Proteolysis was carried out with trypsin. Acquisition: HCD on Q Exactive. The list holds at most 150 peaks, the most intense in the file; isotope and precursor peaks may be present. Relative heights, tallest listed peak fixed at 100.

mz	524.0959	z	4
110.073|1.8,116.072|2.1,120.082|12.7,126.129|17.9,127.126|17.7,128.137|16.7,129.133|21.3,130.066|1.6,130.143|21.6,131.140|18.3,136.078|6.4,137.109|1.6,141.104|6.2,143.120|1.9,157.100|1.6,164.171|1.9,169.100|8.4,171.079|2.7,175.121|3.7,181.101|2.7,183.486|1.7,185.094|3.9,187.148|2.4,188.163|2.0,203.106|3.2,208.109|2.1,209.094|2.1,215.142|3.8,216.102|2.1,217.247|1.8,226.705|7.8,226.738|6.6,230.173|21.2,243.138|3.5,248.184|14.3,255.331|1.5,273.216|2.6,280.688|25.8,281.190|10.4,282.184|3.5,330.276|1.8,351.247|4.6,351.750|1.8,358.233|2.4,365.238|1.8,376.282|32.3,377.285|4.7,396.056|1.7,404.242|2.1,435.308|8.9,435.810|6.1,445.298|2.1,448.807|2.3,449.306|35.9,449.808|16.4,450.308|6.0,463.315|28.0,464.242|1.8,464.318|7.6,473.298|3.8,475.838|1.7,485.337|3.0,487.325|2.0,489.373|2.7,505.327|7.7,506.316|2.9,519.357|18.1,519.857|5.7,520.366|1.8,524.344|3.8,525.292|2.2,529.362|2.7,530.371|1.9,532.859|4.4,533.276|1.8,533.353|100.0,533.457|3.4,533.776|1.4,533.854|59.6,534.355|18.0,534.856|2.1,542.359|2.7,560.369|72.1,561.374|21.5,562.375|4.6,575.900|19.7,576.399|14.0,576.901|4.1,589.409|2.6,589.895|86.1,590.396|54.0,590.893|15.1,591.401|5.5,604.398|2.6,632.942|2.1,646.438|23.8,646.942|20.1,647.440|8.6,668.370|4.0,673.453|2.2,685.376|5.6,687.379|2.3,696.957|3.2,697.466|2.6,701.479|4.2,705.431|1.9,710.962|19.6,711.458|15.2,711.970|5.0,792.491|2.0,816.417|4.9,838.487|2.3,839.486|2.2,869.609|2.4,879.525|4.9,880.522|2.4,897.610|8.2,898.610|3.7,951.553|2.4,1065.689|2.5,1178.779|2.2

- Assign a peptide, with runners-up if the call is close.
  {"(tmt)-NK(tmt)PVPAILEIPSK(tmt)": "very strong, 99%"}

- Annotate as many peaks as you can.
  533.353 b6++, 589.895 b7++, 560.369 y3, 533.854 b6++ iso1, 590.396 b7++ iso1, 449.306 b4++, 376.282 y1, 463.315 y2, 280.688 y3++, 646.438 b8++, 130.143 reporter, 561.374 y3 iso1, 129.133 reporter, 230.173 whole tag, 646.942 b8++ iso1, 710.962 b9++, 131.140 reporter, 534.355 b6++ iso2, 126.129 reporter, 127.126 reporter, 128.137 reporter, 449.808 b4++ iso1, 711.458 b9++ iso1, 590.893 b7++ iso2, 281.190 y3++ iso1, 647.440 b8++ iso2, 169.100 internal-PA, 897.610 b4, 464.318 y2 iso1, 141.104 internal-PA-CO, 450.308 b4++ iso2, 591.401 internal-PVPAIL, 711.970 b9++ iso2, 377.285 y1 iso1, 351.247 b2++, 562.375 y3 iso2, 701.479 b2, 185.094 internal-PS, 215.142 internal-LE-CO, 898.610 b4 iso1, 282.184 internal-PAI, 243.138 internal-LE, 542.359 y3-H2O, 1065.689 b6, 869.609 a4, 1178.779 b7, 673.453 y4, 445.298 y2-H2O, 534.856 b6++ iso3, 351.750 b2++ iso1, 157.100 internal-PS-CO

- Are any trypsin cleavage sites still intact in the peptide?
  The peptide contains none.

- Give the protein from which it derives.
  V-type proton ATPase subunit F (VHA-F, Q9ZQX4), residues 89 to 101.

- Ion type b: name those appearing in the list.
  b2, b4, b6, b7, b8 and b9.